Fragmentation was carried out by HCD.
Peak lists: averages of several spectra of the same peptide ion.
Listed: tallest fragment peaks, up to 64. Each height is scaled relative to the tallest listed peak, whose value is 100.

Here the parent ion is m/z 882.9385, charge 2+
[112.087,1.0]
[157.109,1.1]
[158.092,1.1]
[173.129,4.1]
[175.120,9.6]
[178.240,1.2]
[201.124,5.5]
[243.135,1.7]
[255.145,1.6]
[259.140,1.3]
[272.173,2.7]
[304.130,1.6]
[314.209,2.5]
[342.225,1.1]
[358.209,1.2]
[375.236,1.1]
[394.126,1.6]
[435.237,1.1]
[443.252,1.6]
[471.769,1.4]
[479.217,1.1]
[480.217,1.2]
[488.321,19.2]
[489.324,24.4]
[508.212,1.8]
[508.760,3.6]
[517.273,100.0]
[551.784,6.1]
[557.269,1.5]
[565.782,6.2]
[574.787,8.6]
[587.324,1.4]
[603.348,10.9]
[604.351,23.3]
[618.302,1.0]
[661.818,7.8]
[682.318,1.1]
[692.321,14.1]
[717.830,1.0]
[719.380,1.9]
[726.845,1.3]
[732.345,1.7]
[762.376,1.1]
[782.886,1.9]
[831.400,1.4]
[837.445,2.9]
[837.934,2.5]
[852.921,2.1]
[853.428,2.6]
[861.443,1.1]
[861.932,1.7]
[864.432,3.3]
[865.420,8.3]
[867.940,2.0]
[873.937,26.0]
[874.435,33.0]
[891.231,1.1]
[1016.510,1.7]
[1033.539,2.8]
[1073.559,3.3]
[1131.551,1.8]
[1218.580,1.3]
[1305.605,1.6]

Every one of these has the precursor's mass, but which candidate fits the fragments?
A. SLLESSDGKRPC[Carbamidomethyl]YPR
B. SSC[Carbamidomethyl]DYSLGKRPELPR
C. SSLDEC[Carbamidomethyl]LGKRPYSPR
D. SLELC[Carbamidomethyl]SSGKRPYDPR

A
Compare the matched b and y ions: 15 for A, 2 for B, 2 for C and 6 for D.

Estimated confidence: confident
Fragment annotation: 112.087 [Imm-R-NH3] | 157.109 [y1-H2O] | 158.092 [y1-NH3] | 173.129 [a2] | 175.120 [y1] | 201.124 [b2] | 243.135 [internal-LE] | 255.145 [y2-NH3] | 272.173 [y2] | 314.209 [b3] | 342.225 [internal-GKR] | 435.237 [y3] | 443.252 [b4] | 508.760 [y8-NH3++] | 517.273 [y8++] | 565.782 [y9-H2O++] | 574.787 [y9++] | 618.302 [y10++] | 661.818 [y11++] | 692.321 [y5] | 717.830 [y12-NH3++] | 732.345 [b7] | 782.886 [y13++] | 831.400 [y6-NH3] | 873.937 [precursor-H2O++] | 874.435 [precursor-NH3++] | 1016.510 [y8-NH3] | 1033.539 [y8] | 1073.559 [b10] | 1131.551 [y9-NH3] | 1218.580 [y10-NH3] | 1305.605 [y11-NH3]